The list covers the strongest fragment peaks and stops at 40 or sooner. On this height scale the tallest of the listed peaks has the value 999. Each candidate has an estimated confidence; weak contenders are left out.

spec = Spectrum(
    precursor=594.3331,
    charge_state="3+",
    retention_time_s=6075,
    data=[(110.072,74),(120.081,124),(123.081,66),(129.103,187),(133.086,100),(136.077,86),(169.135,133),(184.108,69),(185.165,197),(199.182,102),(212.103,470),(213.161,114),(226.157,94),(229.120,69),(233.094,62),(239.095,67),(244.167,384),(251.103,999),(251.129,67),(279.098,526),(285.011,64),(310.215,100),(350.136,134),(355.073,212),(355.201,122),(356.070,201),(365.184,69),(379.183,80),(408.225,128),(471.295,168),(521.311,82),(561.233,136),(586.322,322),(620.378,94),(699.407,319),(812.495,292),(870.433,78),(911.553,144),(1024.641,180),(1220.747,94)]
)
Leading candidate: DYAPNPVLVIIDVQPK [very high, 99%]
PTMs: none; Calculated monoisotopic mass: 1779.9771 Da; Precursor mass error: +0.2 ppm; Explained intensity: 78%; Bonds covered: 10 of 15; Neutral mass: 1779.977 Da; Order not shown by the fragments: D1-Y2, P4-N5, P6-V7, V13-Q14, P15-K16
Fragment assignments: y1-H2O (129.103) | Imm-Y (136.077) | internal PN-CO (184.108) | internal VL-CO (185.165) | internal PN (212.103) | internal VL (213.161) | y2-H2O (226.157) | internal ID (229.120) | y2 (244.167) | a2 (251.103) | b2 (279.098) | internal PVL (310.215) | b3 (350.136) | y3-NH3 (355.201) | internal PNPV (408.225) | y4 (471.295) | internal PNPVL (521.311) | b5 (561.233) | y5 (586.322) | internal PNPVLV (620.378) | y6 (699.407) | y7 (812.495) | b8 (870.433) | y8 (911.553) | y9 (1024.641)

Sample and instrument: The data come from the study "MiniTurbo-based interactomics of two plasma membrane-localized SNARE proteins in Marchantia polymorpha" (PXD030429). Sample origin: Marchantia polymorpha. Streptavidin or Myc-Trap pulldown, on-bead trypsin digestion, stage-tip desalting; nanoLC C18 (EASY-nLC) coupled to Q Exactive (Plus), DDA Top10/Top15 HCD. Enzymatic digestion was performed using trypsin. Instrument = Q Exactive; fragmentation = HCD.